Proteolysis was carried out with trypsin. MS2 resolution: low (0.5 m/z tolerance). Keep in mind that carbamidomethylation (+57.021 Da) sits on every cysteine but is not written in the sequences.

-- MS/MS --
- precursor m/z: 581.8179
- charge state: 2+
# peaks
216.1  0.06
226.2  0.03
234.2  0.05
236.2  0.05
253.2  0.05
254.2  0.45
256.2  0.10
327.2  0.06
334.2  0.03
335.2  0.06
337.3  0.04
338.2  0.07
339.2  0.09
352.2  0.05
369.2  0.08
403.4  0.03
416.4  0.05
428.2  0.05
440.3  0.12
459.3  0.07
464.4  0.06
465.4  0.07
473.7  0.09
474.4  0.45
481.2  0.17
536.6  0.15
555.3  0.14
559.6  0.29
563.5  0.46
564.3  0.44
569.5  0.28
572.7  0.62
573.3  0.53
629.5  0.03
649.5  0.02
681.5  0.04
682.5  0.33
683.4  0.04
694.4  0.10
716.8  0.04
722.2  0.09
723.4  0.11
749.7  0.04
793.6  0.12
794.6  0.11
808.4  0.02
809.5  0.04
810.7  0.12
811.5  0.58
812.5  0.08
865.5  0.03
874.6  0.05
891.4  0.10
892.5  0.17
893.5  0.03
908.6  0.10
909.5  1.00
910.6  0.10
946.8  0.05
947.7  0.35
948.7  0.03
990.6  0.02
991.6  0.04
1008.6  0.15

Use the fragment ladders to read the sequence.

The precursor is at m/z 581.8179, its charge is 2+, and its neutral mass is 1161.621 Da.

y ions read from the C-terminal end; the starting point is water plus a proton (19.018):
y 254.2: +235.2 = a gap (residues unknown)
y 369.2: +115.0 = D
y 440.3: +71.1 = A
y 569.5: +129.2 = E
y 682.5: +113.0 = L/I
y 811.5: +129.0 = E
y 947.7: +136.2 = a gap (residues unknown)
Intact peptide (MH+) less the final y ion: 214.9 = a gap, perhaps K/Q + S, or N + T

b ladder (N-terminus first), start = proton (1.007):
b2 216.1: +215.1 = a gap, perhaps K/Q + S, or N + T
b4 481.2: +265.1 = a gap, perhaps H + K/Q
b6 723.4: +242.2 = a gap, perhaps E + L/I, or K/Q + N
b 909.5: +186.1 = a gap, perhaps W, or A + D, or E + G, or S + V
b 1008.6: +99.1 = V
Last b -> MH+ - H2O (whole peptide): 136.0 = a gap (residues unknown)

Result: [215.1 Da][136.2 Da]ELEADV[136.0 Da], incomplete where a mass is shown. L = Leu or Ile.

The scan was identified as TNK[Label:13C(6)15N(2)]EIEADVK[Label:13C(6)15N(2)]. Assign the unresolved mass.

215.1: TN, 215.091 by calculation
136.2: K[Label:13C(6)15N(2)], 136.109 by calculation
136.0: K[Label:13C(6)15N(2)], 136.109 by calculation
Its calculated mass is 1161.621 Da, and the precursor gives 1161.621.

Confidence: 0.99
Ion assignments: 216.1 = b2, 254.2 = y2, 334.2 = b3-H2O, 335.2 = b3-NH3, 369.2 = y3, 440.3 = y4, 464.4 = b4-NH3, 474.4 = y8^2, 481.2 = b4, 569.5 = y5, 572.7 = p-H2O^2, 682.5 = y6, 683.4 = y6 M+1, 723.4 = b6, 793.6 = y7-H2O, 811.5 = y7, 812.5 = y7 M+1, 891.4 = b8-H2O, 892.5 = b8-NH3, 893.5 = b8-NH3 M+1, 909.5 = b8, 910.6 = b8 M+1, 947.7 = y8, 948.7 = y8 M+1, 990.6 = b9-H2O, 991.6 = b9-NH3, 1008.6 = b9